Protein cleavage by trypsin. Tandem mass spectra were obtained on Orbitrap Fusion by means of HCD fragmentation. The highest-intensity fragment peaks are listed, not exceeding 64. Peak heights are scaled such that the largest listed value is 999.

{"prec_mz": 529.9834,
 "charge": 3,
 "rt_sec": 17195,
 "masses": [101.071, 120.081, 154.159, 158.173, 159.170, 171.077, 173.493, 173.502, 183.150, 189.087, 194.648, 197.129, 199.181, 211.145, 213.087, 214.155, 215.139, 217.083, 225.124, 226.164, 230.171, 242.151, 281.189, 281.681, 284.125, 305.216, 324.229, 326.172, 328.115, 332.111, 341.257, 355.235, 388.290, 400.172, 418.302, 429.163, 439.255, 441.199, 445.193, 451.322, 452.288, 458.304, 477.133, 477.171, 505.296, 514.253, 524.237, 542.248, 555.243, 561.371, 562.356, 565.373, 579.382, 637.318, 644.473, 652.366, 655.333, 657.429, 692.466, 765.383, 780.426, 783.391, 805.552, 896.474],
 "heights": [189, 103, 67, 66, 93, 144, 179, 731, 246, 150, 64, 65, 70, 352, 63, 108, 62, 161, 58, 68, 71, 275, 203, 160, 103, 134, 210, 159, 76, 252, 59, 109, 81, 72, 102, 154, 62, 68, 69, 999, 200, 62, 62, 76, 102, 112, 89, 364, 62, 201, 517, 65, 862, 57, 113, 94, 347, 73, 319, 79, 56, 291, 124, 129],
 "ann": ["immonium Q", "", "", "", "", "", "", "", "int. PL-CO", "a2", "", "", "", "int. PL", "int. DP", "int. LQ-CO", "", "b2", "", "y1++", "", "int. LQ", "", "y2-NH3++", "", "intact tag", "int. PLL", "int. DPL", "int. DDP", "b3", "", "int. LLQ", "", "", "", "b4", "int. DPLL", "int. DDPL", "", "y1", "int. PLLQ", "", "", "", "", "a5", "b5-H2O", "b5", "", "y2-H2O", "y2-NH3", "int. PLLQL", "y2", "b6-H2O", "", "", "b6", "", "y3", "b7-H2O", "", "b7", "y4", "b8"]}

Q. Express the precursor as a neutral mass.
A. 1586.928 Da, calculated as (m/z − 1.00728) × 3.

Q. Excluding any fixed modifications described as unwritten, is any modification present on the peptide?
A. Yes, specifically a TMTpro tag on K11.

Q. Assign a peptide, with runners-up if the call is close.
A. TDDPLLQLLQK[TMTpro] [0.99]